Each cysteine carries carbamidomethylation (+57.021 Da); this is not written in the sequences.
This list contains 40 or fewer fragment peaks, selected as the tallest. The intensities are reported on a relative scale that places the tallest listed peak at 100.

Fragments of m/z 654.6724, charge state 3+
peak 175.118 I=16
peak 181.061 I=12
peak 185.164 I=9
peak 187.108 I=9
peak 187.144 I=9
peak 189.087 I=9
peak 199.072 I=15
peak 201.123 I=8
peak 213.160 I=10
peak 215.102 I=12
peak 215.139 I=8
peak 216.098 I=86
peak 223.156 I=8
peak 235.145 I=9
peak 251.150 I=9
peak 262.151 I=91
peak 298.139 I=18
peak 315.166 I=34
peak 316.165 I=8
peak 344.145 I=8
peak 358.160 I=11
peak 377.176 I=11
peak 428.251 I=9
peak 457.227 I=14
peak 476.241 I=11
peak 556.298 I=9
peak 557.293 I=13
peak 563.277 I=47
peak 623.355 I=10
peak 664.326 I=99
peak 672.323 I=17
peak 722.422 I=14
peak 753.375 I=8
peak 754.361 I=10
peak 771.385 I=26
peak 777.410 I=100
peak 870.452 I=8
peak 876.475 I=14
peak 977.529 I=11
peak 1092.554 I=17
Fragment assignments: 175.118: y1, 262.151: y2, 377.176: y3, 476.241: y4, 563.277: y5, 664.326: y6, 777.410: y7, 876.475: y8, 977.529: y9, 1092.554: y10, 216.098: b2, 315.166: b3, 428.251: b4, 557.293: b5, 672.323: b6, 771.385: b7, 870.452: b8, 199.072: b2-NH3, 298.139: b3-NH3, 753.375: b7-H2O, 754.361: b7-NH3, 185.164: internal VL-CO, 187.108: internal SV, 187.144: internal IT-CO, 189.087: internal TS, 201.123: internal TV, 213.160: internal VL, 215.102: internal DV, 215.139: internal IT, 344.145: internal EDV, 358.160: internal LED, 457.227: internal VLED
ID: SQVLEDVVDTVITSVDSR
How sure: 99%
Runners-up: none found
PTMs: none | Mass error: +0.0 ppm | Share of listed intensity explained: 91% | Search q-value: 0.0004 | Organism: Cupriavidus metallidurans | Neutral mass: 1960.995 Da | Order not shown by the fragments: S1-Q2

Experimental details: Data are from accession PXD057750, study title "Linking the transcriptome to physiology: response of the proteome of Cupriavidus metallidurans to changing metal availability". Sample source (organism): Cupriavidus metallidurans CH34. Recorded for this sample: medium: Tris-buffered mineral salt medium with sodium gluconate. Proteins were proteolysed with trypsin. Fragmentation was carried out by HCD, with Orbitrap Exploris 480 as the instrument.